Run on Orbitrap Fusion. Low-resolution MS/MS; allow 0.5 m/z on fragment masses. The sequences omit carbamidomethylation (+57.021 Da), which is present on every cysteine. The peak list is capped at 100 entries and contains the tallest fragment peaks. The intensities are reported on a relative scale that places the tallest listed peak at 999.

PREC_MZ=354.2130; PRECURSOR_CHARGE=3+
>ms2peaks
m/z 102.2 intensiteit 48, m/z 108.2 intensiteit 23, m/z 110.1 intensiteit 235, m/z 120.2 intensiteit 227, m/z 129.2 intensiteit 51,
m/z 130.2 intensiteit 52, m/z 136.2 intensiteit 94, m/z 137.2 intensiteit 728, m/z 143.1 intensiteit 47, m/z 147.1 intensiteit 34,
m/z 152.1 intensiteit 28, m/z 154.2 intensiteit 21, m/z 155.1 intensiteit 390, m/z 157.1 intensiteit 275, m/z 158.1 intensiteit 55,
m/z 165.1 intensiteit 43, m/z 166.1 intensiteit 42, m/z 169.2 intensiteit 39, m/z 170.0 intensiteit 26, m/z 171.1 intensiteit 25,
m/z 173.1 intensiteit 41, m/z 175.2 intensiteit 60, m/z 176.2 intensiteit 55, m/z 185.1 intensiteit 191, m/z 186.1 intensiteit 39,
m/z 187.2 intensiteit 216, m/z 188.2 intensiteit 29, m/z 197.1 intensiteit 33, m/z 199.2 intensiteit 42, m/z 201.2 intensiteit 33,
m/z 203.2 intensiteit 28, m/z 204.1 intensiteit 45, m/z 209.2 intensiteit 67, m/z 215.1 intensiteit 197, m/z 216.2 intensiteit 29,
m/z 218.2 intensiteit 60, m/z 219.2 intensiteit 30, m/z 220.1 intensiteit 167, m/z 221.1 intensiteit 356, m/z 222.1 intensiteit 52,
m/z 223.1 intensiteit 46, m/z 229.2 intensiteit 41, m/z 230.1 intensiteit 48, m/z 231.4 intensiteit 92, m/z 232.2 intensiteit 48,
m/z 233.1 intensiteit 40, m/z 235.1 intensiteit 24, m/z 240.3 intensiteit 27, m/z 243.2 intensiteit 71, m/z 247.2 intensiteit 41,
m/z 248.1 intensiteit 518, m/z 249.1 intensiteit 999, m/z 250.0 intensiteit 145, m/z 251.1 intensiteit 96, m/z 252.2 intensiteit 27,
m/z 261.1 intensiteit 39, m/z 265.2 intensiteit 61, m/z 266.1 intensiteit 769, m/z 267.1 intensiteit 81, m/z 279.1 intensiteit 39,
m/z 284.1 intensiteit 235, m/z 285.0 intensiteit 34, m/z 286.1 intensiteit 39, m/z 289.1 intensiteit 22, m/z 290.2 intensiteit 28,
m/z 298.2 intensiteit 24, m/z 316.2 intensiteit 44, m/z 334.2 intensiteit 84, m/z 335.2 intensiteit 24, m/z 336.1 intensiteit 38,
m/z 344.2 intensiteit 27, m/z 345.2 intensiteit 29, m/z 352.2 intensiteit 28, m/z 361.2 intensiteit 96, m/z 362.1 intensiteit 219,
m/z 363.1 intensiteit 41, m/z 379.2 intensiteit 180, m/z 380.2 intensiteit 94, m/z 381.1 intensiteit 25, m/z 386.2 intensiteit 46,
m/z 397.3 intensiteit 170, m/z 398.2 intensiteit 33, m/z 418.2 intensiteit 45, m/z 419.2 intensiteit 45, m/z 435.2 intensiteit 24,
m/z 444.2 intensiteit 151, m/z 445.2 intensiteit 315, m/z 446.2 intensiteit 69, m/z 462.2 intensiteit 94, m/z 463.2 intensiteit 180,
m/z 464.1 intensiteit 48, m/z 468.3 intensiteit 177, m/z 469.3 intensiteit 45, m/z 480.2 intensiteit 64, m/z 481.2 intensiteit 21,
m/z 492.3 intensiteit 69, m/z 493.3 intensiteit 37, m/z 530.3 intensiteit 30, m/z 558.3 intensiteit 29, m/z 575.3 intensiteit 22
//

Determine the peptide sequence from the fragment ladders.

A precursor at m/z 354.2130 with charge 3+ means a neutral mass of 1059.617 Da.

The y series is read from the C-terminus and starts from water plus a proton (19.018):
y(n) 155.1: +136.1 = an unassigned stretch
y(n) 284.1: +129.0 = E
y(n) 397.3: +113.2 = L/I
y(n) 468.3: +71.0 = A
Subtracting the last y ion from MH+: 592.3 = an unassigned stretch

Reading the b ions from the N-terminus, with a proton (1.007) as the start:
b2 266.1: +265.1 = possibly H + K/Q (order not shown)
b3 379.2: +113.1 = L/I
b4 480.2: +101.0 = T

Between the cleavages of b 480.2 and y 468.3, by the precursor mass: 113.1 = L/I

These singly charged ions give only part of the sequence: {265.1}LTLALE{136.1}. Mass does not tell L from I, so L stands for either.

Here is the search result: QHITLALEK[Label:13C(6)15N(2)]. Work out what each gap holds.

The gap of 265.1 is QH, calculated 265.117.
The gap of 136.1 is K[Label:13C(6)15N(2)], calculated 136.109.
Total: 1059.617 Da calculated, 1059.617 Da from the precursor.

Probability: 99%
Identified fragments: 155.1 is y1; 284.1 is y2; 397.3 is y3; 468.3 is y4; 266.1 is b2; 379.2 is b3; 480.2 is b4; 137.2 is y1-H2O; 248.1 is b2-H2O; 249.1 is b2-NH3; 361.2 is b3-H2O; 362.1 is b3-NH3; 462.2 is b4-H2O; 110.1 is Imm-H; 363.1 is b3-NH3 iso1; 469.3 is y4 iso1; 481.2 is b4 iso1